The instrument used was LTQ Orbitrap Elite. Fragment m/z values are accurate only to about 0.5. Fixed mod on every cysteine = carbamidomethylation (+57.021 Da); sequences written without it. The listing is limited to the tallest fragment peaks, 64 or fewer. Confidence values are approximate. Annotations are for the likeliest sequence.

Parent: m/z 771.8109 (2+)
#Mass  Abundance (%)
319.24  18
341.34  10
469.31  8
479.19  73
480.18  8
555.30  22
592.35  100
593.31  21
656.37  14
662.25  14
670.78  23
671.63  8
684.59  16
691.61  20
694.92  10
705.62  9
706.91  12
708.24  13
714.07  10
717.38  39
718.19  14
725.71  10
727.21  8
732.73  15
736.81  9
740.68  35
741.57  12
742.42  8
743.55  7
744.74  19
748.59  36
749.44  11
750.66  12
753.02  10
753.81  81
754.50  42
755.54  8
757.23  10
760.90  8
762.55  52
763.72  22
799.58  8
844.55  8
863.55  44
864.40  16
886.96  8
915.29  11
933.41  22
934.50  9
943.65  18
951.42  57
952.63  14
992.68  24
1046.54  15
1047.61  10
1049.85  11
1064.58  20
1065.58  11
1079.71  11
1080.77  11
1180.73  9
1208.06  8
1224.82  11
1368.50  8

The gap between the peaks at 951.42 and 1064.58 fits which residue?
gap=113.16; residue=leucine or isoleucine (L/I); residue mass=113.08

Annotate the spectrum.
319.24 [y(3)]; 479.19 [y(4)]; 592.35 [y(5)]; 691.61 [y(6)]; 748.59 [y(7)]; 863.55 [y(8)]; 992.68 [y(9)]; 1079.71 [y(10)]; 1180.73 [y(11)]; 951.42 [b(9)]; 1064.58 [b(10)]; 1368.50 [b(13)]; 662.25 [b(6)-18]; 933.41 [b(9)-18]; 1046.54 [b(10)-18]; 762.55 [precursor-18^2+]; 480.18 [y(4) 13C]; 593.31 [y(5) 13C]; 749.44 [y(7) 13C]; 864.40 [y(8) 13C]; 934.50 [b(9)-18 13C]; 1047.61 [b(10)-18 13C]; 1065.58 [b(10) 13C]

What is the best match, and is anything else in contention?
  DSCTSEDGVLCSGR: very high, 99%

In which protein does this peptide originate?
Integrin beta-6 (Itgb6, Q9Z0T9), residues 581 to 594.